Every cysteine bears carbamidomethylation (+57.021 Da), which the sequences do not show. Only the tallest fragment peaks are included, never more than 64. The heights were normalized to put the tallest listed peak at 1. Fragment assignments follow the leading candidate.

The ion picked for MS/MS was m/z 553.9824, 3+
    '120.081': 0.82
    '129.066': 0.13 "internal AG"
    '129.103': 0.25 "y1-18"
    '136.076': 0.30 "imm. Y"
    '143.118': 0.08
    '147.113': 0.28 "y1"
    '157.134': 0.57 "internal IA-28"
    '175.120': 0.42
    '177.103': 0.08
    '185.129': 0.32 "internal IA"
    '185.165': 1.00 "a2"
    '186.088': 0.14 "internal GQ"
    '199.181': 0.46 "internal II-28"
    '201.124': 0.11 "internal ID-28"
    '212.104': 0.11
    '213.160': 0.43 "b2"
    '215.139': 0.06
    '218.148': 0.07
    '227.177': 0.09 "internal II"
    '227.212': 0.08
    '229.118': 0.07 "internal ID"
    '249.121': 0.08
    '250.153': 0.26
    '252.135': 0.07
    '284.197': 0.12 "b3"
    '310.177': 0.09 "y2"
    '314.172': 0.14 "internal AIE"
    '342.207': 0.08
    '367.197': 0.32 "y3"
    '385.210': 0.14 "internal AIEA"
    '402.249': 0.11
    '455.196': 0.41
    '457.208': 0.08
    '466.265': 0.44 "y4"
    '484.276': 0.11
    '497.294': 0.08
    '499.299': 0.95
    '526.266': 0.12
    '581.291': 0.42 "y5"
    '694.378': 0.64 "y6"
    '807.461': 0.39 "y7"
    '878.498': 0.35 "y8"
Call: VIAIEAGQAIIDVGYK (99%)
Protein match: 30S ribosomal protein S1 (Pden_3786, A1B8K8)
Protein positions: 45-60
Precursor neutral mass: 1658.925 Da
Residues the ladder does not order: V1-I2, I4-Q8

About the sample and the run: The sample was sourced from Paracoccus denitrificans PD1222. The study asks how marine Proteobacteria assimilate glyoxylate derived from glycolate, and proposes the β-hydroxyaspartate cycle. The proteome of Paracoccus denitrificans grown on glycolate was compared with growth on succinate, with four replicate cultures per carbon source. The proteins were cleaved with trypsin. The experiment used Q Exactive as its mass spectrometer.